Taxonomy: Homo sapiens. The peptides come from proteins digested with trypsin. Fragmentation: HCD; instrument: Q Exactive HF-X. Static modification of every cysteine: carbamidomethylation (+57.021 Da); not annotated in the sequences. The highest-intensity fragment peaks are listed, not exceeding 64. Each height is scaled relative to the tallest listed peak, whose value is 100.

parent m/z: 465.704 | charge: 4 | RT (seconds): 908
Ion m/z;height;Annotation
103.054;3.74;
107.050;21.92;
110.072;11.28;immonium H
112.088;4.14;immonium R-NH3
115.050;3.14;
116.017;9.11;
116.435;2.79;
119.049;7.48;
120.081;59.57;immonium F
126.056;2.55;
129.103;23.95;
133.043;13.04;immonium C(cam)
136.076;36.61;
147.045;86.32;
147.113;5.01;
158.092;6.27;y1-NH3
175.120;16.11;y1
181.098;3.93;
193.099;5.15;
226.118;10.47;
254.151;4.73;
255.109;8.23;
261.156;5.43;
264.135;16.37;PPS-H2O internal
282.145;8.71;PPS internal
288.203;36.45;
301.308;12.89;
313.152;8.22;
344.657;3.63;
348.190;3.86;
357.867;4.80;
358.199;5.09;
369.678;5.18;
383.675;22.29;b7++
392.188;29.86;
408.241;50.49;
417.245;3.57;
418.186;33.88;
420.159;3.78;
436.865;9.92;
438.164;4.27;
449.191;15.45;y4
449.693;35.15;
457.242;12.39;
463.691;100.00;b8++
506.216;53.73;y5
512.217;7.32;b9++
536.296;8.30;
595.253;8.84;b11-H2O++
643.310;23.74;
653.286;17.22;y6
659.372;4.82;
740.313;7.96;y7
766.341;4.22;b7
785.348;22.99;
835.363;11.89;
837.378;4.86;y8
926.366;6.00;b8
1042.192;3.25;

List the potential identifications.
HGRPCSACPPSFGGGCR - secure